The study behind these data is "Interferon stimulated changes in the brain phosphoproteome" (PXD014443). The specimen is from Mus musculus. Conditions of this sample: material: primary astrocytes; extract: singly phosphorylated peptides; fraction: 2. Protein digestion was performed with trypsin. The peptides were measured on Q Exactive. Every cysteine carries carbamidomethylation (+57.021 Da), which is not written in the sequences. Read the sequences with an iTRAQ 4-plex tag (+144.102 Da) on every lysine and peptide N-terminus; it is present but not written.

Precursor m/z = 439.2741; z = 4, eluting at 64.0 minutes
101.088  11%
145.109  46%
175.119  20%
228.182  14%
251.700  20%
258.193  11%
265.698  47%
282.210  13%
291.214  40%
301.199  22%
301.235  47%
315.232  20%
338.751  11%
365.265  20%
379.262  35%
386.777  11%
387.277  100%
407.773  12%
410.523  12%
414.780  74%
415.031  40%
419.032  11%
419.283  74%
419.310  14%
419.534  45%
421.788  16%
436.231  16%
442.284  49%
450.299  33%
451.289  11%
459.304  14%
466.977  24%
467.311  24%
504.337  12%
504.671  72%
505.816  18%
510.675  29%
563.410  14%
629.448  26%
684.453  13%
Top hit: IKVQGS[+79.9663]PLKK (near certain, 99%)
Modifications: phosphorylation on S6 | Monoisotopic mass: 1753.0714 Da | Error: -2.3 ppm | From protein: A-kinase anchor protein 12 (Akap12, Q9WTQ5) | Location: 493-502 | Organism: Mus musculus
Peak identities: 387.28 y4²⁺ | 414.78 precursor-H3PO4⁴⁺ | 442.28 b6-H3PO4²⁺ | 265.70 b2²⁺ | 145.11 tag ion | 415.03 precursor-H3PO4⁴⁺ isotope | 291.21 y1 | 379.26 b4²⁺ | 450.30 y6-H3PO4²⁺ | 315.23 b3²⁺ | 421.79 y5-H3PO4²⁺ | 563.41 y2 | 282.21 y2²⁺ | 407.77 b5²⁺ | 338.75 y3²⁺ | 258.19 b1